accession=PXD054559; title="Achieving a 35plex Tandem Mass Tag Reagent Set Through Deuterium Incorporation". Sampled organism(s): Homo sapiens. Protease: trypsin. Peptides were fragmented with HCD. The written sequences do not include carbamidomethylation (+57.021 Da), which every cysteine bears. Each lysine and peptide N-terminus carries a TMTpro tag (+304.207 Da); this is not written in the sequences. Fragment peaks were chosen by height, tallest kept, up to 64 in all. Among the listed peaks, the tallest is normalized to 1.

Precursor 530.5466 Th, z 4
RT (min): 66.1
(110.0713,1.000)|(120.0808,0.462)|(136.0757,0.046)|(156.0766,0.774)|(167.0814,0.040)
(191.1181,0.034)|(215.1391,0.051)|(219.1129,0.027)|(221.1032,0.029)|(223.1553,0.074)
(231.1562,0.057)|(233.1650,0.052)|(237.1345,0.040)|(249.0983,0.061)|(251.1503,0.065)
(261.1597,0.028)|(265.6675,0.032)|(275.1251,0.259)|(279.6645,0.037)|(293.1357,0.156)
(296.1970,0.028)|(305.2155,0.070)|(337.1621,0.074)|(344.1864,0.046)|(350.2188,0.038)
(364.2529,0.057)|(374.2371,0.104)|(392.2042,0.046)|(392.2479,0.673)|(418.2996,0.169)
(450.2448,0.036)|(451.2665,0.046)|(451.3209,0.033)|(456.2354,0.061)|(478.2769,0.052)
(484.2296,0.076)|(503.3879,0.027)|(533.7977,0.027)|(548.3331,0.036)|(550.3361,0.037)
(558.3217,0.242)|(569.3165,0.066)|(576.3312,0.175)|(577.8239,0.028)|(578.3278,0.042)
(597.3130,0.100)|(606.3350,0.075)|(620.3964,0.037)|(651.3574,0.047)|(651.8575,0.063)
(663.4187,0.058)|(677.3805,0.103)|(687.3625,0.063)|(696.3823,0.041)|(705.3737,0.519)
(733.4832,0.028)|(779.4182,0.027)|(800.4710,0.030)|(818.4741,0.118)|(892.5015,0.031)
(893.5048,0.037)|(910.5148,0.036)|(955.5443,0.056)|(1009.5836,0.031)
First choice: SPSELFAQHIVTIVHH [very high]
Modifications: only the fixed ones
Elemental formula: C91[13C]7H152N24[15N]2O26
Mass error: +1.2 ppm
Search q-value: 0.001
Organism: Homo sapiens
Neutral mass: 2118.157 Da
Fragment ions: H immonium (110.0713) | y1 (156.0766) | b1 (392.2479) | b4 (705.3737) | F immonium (120.0808) | y2-H2O (275.1251) | b3-H2O (558.3217) | b3 (576.3312) | y2 (293.1357) | a4 (677.3805) | int FAQH (484.2296) | y5 (606.3350) | int AQH (337.1621) | int HI-CO (223.1553) | tag ion (305.2155) | y10-NH3++ (569.3165) | int HI (251.1503) | y11++ 13C (651.8575) | b4-H2O (687.3625) | a1 (364.2529) | y8 (955.5443) | int LF-CO (233.1650) | y8++ (478.2769) | int TI (215.1391) | y11++ (651.3574) | int HIVT (451.2665) | y3 (392.2042) | int VH (237.1345) | int HIV (350.2188) | int AQHI (450.2448) | a3 (548.3331) | int FA-CO (191.1181) | y7-H2O (800.4710) | int LF (261.1597) | y10++ (577.8239) | y9-NH3++ (533.7977) | int FA (219.1129)